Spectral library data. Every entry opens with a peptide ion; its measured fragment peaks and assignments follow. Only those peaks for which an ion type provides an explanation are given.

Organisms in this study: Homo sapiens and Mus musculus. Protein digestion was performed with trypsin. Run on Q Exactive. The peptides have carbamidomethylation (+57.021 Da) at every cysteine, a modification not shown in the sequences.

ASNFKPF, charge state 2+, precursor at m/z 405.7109
60.045;393 [imm(S)],
70.066;521 [imm(P)],
84.081;360 [imm(K-NH3)],
87.055;450 [imm(N)],
120.081;387 [imm(F)],
131.081;951 [a2],
159.076;698 [b2],
166.086;102 [y1],
263.138;1000 [y2],
391.233;273 [y3],
538.303;138 [y4]
Confidence: near certain, 98%